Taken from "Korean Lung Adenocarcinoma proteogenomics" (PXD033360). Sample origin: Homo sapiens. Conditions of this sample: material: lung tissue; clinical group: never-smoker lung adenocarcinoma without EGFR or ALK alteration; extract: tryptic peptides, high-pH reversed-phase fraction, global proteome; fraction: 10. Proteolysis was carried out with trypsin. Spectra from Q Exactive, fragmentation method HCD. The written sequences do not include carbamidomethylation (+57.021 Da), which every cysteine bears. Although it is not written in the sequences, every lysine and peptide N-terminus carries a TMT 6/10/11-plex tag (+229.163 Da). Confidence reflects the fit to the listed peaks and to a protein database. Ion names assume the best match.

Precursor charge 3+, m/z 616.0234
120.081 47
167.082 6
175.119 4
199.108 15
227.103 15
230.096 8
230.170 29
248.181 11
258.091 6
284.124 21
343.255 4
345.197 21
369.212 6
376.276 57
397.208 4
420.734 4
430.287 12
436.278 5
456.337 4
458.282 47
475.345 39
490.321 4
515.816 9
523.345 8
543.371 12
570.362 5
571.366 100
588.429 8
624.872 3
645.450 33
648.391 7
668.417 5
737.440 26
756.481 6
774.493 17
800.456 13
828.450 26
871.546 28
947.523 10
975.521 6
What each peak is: 376.276 = y1; 475.345 = y2; 588.429 = y3; 645.450 = y4; 774.493 = y5; 871.546 = y6; 436.278 = y6++; 345.197 = b1; 458.282 = b2; 571.366 = b3; 668.417 = b4; 828.450 = b5; 975.521 = b6; 756.481 = y5-H2O; 430.287 = a2; 543.371 = a3; 800.456 = a5; 947.523 = a6; 199.108 = int PE-CO; 227.103 = int PE; 230.096 = int PC-CO; 258.091 = int PC; 284.124 = int PEG; 397.208 = int PEGL; 120.081 = imm F; 230.170 = whole tag
Plausible peptides: {"DLLPCFPEGLVK": "99%"}
Monoisotopic mass: 1845.0476 Da | Mass error: +0.4 ppm | Matched intensity: 86% | Bonds covered: 11 of 11 | Protein: RRP12-like protein (RRP12, Q5JTH9) | Protein positions: 313-324 | Species: Homo sapiens | Order not shown by the fragments: none